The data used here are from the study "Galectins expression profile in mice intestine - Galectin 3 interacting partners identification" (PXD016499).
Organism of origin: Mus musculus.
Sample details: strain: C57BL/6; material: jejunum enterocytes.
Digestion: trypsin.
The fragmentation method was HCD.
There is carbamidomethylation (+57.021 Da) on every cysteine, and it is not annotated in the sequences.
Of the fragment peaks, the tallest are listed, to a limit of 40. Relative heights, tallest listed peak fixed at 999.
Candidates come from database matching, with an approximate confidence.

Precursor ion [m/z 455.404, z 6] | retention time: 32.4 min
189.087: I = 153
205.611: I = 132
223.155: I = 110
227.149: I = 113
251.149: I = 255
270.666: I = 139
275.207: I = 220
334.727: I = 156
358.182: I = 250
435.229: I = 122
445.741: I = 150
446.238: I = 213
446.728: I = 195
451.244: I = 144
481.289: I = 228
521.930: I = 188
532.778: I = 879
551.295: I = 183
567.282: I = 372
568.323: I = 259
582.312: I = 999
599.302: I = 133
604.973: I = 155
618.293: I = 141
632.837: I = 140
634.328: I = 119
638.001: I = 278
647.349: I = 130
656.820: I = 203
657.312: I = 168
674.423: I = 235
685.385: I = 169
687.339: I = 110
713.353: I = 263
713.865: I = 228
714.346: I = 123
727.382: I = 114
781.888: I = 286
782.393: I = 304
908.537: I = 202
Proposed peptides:
1) TSNRPLM[Oxidation]VIHHLDECPHSQALKK, near certain, 99%
Modified residues: oxidation on M7; Calculated monoisotopic mass: 2726.3745 Da; Bonds covered: 12 of 22; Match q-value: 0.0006; Protein: Anterior gradient protein 2 homolog (Agr2, O88312); Protein positions: 67-89; Protein's organism: Mus musculus; Measured neutral mass: 2726.380 Da; Order not shown by the fragments: T1-S2, N3-M7, E14-C15, P16-H17, Q19-L21
Interpreted peaks: 275.207: y(2)+ | 674.423: y(6)+ | 908.537: y(8)+ | 599.302: y(10)++ | 656.820: y(11)++ | 713.353: y(12)++ | 781.888: y(13)++ | 567.282: y(14)+++ | 604.973: y(15)+++ | 638.001: y(16)+++ | 189.087: b(2)+ | 714.346: b(18)+++ | 358.182: int. SNR | 481.289: int. NRPL | 634.328: int. PHSQAL | 782.393: y(13)++ M+1